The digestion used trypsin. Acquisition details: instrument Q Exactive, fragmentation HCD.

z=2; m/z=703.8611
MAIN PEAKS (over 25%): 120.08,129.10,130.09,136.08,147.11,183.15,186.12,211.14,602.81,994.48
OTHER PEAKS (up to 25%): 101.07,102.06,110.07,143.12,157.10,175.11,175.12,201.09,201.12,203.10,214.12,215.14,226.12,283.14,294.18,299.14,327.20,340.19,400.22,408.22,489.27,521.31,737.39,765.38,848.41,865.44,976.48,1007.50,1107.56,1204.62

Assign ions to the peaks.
[(147.11, "y1+"), (294.18, "y2+"), (408.22, "y3+"), (521.31, "y4+"), (737.39, "y6+"), (865.44, "y7+"), (994.48, "y8+"), (1107.56, "y9+"), (1204.62, "y10+"), (602.81, "y10++"), (203.10, "b2+"), (129.10, "y1-H2O+"), (130.09, "y1-NH3+"), (848.41, "y7-NH3+"), (976.48, "y8-H2O+"), (175.11, "a2+"), (340.19, "int(PIE)"), (101.07, "imm(Q)"), (102.06, "imm(E)"), (120.08, "imm(F)")]

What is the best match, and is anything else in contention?
1. TTPIEQTDLNFK 99%

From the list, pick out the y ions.
y1, y2, y3, y4, y6, y7, y8, y9 and y10.

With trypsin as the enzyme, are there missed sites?
None present.